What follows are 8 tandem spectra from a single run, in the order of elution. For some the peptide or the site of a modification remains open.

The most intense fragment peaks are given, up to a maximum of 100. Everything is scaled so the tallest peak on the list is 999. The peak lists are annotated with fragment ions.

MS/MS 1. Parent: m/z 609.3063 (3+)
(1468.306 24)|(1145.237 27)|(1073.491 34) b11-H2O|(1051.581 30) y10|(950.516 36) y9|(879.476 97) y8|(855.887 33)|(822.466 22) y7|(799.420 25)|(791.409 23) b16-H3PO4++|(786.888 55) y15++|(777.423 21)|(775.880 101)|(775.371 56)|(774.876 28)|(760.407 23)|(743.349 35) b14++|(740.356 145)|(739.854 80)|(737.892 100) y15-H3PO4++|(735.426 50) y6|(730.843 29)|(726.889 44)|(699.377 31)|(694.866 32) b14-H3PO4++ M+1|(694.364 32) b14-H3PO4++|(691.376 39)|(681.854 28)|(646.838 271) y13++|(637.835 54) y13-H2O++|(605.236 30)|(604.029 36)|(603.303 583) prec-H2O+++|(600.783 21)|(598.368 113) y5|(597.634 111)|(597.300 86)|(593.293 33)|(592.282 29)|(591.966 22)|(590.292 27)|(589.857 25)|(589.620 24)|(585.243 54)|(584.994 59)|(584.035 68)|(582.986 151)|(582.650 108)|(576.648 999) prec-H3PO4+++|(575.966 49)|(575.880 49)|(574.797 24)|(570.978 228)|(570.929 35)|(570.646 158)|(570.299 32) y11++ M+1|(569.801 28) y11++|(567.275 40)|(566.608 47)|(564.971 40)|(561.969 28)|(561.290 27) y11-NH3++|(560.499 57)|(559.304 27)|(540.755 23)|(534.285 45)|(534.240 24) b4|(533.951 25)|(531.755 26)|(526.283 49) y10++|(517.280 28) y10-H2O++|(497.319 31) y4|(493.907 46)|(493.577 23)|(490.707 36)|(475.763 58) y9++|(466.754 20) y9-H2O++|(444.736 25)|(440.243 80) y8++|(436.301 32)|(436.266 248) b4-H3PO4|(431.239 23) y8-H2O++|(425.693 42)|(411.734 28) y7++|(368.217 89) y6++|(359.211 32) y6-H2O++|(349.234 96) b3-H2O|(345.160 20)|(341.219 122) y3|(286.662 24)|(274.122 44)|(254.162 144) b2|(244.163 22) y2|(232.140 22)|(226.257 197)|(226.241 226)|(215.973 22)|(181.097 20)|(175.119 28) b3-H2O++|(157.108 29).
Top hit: RPLS[Phospho]PGSTAGSHTRPPK
Posterior probability: 99%
Runners-up: nothing close

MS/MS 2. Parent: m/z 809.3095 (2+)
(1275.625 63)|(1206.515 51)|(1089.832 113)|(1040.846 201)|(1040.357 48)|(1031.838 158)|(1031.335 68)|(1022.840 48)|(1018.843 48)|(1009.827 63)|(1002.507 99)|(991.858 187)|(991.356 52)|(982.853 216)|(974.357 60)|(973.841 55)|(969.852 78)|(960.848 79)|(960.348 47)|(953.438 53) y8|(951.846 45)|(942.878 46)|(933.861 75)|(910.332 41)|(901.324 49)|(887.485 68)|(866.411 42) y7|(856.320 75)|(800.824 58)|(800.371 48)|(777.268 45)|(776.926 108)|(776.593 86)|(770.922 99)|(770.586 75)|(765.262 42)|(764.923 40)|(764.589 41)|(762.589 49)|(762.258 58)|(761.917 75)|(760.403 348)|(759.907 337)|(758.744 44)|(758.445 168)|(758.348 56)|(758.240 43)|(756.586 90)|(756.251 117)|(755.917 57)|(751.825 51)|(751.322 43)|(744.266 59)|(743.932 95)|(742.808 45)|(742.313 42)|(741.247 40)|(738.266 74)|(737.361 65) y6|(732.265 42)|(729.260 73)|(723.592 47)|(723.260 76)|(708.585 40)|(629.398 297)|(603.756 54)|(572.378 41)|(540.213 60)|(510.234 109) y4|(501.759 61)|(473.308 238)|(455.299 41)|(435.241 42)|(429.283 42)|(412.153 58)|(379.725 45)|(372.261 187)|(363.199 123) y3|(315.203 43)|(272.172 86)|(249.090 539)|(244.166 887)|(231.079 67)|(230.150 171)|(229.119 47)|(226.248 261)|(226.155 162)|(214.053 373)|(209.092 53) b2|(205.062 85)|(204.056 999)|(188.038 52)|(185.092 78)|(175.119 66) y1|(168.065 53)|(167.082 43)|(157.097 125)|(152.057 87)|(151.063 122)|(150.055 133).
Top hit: [Gln->pyro-Glu]-QPSSS[Phospho]DSENIM[Oxidation]STR
Posterior probability: 40%
Runners-up: [Gln->pyro-Glu]-QPSS[Phospho]SDSENIM[Oxidation]STR (prob. 25%); [Gln->pyro-Glu]-QPS[Phospho]SSDSENIM[Oxidation]STR (prob. 20%)

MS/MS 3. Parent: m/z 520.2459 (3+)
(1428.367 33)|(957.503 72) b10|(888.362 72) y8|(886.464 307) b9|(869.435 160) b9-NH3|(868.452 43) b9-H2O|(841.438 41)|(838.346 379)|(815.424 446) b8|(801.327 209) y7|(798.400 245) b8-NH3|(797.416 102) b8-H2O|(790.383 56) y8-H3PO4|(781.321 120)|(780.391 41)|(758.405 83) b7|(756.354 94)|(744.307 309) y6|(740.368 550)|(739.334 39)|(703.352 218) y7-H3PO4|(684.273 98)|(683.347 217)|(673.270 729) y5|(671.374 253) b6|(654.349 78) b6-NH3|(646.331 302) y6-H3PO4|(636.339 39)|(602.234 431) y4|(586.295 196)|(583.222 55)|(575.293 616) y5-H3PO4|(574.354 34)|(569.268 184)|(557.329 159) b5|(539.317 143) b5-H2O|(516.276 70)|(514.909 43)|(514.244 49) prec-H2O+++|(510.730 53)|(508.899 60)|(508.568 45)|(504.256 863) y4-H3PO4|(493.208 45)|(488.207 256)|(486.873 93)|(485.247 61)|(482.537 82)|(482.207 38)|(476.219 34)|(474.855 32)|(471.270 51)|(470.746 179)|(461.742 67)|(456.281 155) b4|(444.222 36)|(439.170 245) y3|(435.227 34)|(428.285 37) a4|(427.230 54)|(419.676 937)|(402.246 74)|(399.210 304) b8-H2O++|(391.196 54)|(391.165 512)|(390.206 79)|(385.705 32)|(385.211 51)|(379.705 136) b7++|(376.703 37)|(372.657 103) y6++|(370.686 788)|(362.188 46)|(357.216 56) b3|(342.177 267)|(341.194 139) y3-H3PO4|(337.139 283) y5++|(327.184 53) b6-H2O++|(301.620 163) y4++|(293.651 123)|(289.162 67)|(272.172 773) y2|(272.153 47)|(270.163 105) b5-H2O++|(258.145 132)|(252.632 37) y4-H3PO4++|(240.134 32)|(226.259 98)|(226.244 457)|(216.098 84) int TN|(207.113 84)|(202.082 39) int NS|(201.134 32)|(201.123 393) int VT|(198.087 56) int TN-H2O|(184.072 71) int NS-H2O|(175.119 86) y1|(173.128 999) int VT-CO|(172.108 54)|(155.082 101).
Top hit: KLDVTNSGAAYS[Phospho]PR
Posterior probability: 99%
Runners-up: nothing close

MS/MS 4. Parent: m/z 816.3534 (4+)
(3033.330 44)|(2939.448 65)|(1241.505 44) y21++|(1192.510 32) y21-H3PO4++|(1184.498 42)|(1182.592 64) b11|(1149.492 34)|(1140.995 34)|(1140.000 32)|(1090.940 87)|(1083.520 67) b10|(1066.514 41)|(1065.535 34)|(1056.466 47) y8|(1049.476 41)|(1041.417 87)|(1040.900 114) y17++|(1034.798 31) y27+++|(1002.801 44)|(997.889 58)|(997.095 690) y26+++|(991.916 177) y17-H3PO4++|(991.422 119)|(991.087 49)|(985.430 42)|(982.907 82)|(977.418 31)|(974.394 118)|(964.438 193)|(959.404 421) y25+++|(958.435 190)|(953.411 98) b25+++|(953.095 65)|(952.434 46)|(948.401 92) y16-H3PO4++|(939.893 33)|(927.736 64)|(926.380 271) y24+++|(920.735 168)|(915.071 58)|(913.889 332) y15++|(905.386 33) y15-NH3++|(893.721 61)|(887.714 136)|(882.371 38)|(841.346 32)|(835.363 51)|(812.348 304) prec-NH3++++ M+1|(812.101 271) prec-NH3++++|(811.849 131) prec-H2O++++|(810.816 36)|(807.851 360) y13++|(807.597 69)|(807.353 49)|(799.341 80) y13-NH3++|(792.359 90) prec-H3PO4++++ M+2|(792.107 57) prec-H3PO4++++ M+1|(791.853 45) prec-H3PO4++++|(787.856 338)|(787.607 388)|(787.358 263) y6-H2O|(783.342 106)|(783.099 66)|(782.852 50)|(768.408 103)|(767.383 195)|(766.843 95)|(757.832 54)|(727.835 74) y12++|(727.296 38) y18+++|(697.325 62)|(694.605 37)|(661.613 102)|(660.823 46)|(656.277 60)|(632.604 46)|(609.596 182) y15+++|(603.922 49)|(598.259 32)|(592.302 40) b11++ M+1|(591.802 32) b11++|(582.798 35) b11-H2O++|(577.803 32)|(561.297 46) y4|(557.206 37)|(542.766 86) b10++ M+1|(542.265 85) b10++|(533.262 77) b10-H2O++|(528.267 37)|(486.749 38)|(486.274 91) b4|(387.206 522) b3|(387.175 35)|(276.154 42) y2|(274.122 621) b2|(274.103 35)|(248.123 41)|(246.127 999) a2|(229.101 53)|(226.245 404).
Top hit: C[Carbamidomethyl]LLVGTHSSQVSS[Phospho]PDC[Carbamidomethyl]GNNINHEDREEK
Posterior probability: 98%
Runners-up: nothing close

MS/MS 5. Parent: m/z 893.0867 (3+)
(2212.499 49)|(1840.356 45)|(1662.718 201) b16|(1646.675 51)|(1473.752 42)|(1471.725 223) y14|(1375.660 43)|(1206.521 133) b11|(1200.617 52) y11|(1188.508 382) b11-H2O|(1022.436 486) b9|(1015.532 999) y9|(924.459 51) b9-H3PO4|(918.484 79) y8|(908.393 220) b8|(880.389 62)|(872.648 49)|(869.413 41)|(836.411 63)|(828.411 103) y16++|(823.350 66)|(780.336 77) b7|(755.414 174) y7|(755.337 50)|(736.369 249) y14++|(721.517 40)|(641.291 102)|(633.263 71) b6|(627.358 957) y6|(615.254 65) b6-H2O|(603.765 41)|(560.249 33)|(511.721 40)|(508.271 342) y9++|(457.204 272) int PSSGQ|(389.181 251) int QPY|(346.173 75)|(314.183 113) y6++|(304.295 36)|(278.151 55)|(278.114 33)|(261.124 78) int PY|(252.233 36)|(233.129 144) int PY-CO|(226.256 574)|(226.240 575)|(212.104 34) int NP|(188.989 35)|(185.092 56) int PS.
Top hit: IPS[Phospho]PSAFQNPSPSSGQPYQPGGIQR
Posterior probability: 80%
Runners-up: IPSPS[Phospho]AFQNPSPSSGQPYQPGGIQR (prob. 5%)

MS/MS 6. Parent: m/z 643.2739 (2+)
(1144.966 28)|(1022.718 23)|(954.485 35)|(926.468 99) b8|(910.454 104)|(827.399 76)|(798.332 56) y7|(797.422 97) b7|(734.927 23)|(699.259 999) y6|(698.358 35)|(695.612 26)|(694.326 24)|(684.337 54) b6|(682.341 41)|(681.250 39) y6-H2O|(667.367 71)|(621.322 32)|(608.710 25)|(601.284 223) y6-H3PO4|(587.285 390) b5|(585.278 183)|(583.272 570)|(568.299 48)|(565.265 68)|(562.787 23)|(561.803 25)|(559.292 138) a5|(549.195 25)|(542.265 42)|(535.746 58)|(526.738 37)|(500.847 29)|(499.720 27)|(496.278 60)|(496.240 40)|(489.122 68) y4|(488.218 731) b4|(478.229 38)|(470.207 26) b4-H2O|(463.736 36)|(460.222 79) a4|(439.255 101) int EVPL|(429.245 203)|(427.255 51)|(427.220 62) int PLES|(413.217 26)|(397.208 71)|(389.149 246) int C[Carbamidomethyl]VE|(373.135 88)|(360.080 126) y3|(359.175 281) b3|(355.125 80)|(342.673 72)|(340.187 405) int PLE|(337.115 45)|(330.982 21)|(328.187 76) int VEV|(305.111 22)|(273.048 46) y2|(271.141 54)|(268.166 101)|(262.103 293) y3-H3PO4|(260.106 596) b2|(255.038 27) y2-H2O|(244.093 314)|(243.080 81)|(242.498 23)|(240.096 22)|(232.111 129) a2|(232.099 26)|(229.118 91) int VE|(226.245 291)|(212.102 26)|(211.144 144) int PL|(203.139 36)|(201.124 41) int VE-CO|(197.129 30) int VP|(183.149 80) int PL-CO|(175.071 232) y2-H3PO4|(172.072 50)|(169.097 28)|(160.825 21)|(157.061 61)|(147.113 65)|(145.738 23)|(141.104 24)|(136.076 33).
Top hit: VC[Carbamidomethyl]VEVPLESS[Phospho]S
Posterior probability: 95%
Runners-up: VC[Carbamidomethyl]VEVPLESSS[Phospho] (prob. 5%)

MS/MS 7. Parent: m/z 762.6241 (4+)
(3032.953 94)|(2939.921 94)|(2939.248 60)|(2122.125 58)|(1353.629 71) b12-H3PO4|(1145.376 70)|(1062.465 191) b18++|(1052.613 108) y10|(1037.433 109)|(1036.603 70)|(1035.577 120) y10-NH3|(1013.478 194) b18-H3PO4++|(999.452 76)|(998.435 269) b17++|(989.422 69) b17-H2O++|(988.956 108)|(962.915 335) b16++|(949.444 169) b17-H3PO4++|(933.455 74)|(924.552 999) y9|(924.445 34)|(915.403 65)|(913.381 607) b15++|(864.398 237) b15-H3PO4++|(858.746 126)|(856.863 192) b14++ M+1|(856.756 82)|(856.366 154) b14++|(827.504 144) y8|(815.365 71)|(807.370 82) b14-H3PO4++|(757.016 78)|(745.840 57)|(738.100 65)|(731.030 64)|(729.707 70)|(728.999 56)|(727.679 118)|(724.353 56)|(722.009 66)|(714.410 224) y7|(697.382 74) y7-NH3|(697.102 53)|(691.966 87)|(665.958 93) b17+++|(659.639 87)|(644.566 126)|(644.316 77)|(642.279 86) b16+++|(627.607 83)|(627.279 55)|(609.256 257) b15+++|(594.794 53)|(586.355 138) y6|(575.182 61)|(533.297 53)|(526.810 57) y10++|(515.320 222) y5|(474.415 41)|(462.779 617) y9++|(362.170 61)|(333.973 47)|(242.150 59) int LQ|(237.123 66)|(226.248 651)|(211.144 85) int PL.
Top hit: VASDTYREPHQS[Phospho]PYNVAQPLQAPIGTK
Posterior probability: 70%
Runners-up: VAS[Phospho]DTYREPHQSPYNVAQPLQAPIGTK (prob. 10%); VASDT[Phospho]YREPHQSPYNVAQPLQAPIGTK (prob. 5%)

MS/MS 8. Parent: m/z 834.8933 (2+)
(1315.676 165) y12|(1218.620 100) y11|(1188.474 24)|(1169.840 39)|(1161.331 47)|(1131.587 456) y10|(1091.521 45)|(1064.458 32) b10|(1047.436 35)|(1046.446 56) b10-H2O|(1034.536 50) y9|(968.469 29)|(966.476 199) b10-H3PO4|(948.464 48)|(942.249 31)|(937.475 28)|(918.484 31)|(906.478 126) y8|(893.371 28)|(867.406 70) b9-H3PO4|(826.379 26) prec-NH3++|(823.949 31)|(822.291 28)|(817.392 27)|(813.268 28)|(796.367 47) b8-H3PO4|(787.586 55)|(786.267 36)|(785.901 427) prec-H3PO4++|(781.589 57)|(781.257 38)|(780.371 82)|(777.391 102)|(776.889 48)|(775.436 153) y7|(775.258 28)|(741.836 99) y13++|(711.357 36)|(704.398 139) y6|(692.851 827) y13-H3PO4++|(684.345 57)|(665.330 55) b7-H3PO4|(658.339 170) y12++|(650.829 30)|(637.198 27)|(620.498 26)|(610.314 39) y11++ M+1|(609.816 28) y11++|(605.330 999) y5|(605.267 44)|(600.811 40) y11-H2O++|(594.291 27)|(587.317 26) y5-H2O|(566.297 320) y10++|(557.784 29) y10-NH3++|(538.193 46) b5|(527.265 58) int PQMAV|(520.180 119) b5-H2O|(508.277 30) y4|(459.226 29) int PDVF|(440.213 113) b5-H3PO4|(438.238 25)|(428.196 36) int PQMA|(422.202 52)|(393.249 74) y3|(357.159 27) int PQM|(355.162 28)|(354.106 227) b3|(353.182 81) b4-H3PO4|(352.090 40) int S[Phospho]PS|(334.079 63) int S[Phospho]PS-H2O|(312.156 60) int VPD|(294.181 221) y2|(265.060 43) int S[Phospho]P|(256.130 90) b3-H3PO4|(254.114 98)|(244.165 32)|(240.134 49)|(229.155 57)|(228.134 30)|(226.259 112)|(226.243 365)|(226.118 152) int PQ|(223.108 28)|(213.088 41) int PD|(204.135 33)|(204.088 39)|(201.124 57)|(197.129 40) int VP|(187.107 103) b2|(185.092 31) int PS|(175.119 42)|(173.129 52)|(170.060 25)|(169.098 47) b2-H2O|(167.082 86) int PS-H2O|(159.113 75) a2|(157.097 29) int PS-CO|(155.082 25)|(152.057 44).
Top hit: SVS[Phospho]PSPQMAVPDVFK
Posterior probability: 99%
Runners-up: nothing close

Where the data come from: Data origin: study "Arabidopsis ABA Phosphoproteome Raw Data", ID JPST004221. Derived from Arabidopsis thaliana. The sample: strain: Col-0; genotype: wild type; material: root; treatment: abscisic acid (ABA); dose: 50 µM; time: 0 min; extract: phosphopeptide enrichment (HAMMOC). Peptides were produced with trypsin as the protease. Spectra were recorded on Q Exactive using HCD fragmentation.